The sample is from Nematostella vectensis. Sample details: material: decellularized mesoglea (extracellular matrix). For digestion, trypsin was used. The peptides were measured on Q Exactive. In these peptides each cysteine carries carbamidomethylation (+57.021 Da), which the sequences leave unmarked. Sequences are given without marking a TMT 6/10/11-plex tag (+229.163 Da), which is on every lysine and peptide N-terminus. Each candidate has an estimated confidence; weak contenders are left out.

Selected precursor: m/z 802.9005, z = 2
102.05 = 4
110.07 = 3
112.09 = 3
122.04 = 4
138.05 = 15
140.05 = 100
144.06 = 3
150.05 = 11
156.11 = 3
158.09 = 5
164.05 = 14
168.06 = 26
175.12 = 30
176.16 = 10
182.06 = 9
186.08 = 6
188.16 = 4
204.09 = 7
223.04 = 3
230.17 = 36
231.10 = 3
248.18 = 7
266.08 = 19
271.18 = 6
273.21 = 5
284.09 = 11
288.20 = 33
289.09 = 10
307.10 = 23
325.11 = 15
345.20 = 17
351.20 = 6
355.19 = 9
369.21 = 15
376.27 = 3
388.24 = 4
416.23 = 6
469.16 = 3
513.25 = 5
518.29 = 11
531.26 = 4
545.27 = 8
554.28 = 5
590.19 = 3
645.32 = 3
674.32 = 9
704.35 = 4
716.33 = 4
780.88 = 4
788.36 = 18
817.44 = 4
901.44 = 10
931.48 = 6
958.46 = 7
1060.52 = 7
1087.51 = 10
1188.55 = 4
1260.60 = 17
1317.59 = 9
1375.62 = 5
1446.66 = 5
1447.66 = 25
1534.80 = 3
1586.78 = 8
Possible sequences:
1. DAEENLGETEIR (0.99)
Modifications: only the fixed ones
Formula: C63[13C]4H110N17[15N]O27
Bonds covered: 11 of 11
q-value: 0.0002
Species: Nematostella vectensis
Precursor neutral mass: 1603.786 Da
Fragment assignments: 230.17 (whole tag), 288.20 (y2), 175.12 (y1), 788.36 (b5), 1260.60 (y11), 345.20 (b1), 518.29 (y4), 901.44 (b6), 1087.51 (b8), 674.32 (b4), 1317.59 (b10), 545.27 (b3), 958.46 (b7), 1060.52 (y9), 931.48 (y8), 416.23 (b2), 271.18 (y2-NH3), 158.09 (y1-NH3), 1188.55 (b9), 102.05 (E immonium), 704.35 (y6), 817.44 (y7), 388.24 (a2), 112.09 (R-NH3 immonium)